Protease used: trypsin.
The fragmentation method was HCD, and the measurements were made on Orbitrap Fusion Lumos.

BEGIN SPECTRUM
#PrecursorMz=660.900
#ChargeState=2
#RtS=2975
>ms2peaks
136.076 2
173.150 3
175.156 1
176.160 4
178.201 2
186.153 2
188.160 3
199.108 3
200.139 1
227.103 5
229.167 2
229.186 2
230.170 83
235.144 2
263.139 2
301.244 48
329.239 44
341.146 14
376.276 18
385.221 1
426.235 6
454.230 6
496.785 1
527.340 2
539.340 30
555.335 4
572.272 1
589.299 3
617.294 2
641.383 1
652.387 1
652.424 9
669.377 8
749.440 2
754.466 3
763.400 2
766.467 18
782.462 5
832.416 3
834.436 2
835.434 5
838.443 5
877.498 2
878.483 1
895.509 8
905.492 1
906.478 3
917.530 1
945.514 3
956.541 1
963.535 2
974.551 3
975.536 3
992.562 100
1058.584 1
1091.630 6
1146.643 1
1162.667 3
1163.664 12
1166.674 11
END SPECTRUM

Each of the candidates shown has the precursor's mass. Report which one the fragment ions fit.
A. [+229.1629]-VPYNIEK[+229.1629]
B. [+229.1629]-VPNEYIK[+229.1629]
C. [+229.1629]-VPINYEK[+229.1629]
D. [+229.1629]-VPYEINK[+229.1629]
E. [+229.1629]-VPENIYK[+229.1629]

Candidate E. Count of matched b and y ions: 6 for A, 8 for B, 6 for C, 6 for D and 11 for E.

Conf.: secure, 99%
Explained peaks: imm. Y 136.076; internal PE-CO 199.108; internal PE 227.103; intact tag 230.170; a1 301.244; b1 329.239; internal PEN 341.146; y1 376.276; internal PENI 454.230; y6++ 496.785; a3 527.340; y2 539.340; b3 555.335; internal PENIY 617.294; a4 641.383; precursor-NH3++ 652.387; y3 652.424; b4 669.377; y4-NH3 749.440; a5 754.466; y4 766.467; b5 782.462; y5-H2O 877.498; y5-NH3 878.483; y5 895.509; y6-H2O 974.551; y6-NH3 975.536; y6 992.562